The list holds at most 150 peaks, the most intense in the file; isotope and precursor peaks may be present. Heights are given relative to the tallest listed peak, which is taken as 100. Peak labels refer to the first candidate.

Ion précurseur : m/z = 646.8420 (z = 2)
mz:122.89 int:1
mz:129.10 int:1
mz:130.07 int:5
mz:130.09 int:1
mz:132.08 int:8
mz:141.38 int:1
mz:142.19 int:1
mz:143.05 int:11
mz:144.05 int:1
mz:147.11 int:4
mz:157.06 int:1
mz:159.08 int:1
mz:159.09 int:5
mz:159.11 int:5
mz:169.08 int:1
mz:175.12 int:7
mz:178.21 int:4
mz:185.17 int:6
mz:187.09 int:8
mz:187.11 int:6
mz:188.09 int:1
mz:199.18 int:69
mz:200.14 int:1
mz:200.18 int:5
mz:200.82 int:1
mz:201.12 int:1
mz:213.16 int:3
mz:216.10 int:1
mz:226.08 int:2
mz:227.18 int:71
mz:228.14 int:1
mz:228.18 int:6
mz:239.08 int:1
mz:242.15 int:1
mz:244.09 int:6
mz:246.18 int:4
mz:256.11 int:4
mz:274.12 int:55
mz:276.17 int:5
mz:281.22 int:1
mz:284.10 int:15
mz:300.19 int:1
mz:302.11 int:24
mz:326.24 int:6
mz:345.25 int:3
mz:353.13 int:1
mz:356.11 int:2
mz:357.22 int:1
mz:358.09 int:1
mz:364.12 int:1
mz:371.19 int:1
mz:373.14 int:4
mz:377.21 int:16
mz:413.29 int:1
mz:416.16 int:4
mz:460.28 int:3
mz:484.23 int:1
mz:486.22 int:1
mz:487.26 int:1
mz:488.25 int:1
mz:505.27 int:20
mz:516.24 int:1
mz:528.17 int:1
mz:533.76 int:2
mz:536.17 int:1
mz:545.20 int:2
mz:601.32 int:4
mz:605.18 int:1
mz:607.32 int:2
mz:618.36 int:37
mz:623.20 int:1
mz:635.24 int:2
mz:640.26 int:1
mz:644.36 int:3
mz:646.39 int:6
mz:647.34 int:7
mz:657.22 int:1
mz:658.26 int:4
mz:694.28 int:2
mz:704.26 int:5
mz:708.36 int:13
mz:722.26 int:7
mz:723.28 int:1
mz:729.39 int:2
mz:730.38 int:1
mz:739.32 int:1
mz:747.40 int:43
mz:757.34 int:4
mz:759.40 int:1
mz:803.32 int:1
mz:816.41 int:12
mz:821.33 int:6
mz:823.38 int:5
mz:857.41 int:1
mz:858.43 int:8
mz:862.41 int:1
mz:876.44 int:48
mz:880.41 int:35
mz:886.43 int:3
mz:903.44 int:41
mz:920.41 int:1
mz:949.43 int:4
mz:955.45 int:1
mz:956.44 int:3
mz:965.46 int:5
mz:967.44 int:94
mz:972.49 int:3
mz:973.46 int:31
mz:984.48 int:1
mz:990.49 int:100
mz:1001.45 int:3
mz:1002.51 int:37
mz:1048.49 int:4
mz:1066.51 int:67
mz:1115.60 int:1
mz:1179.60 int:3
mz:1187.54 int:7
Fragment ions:
147.11,y1 +K
246.18,y2 +V
345.25,y3 +V
460.28,y4 +D
607.32,y5 +M[+15.9949]
708.36,y6 +T
823.38,y7 +D
880.41,y8 +G
967.44,y9 +S
484.23,y9^2
1066.51,y10 +V
533.76,y10^2
1179.60,y11 +L
227.18,b2 +LL
326.24,b3 +V
129.10,y1-18
130.09,y1-17
644.36,y6-64
816.41,y8-64
862.41,y8-18
903.44,y9-64
949.43,y9-18
1002.51,y10-64
1048.49,y10-18
1115.60,y11-64
199.18,a2
300.19,LVS internal
364.12,DTM[+15.9949] internal
200.18,a2 M+1
228.18,b2 M+1
Peptide candidates:
#1 LLVSGDTM[+15.9949]DVVK | 99%
Explained intensity: 45%
Neutral mass: 1291.669 Da
Stretches of unproven order: none

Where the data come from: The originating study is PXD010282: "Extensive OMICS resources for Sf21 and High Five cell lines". The study covers Spodoptera frugiperda and Trichoplusia ni. Sample conditions: strain: High Five; material: cells; extract: tryptic peptides, high pH reversed-phase prefractionated; method: MaxQuant Andromeda peak list, HCD FTMS. For digestion, trypsin was used. Processing: isotope clusters collapsed and converted to charge 1; other peaks left as measured.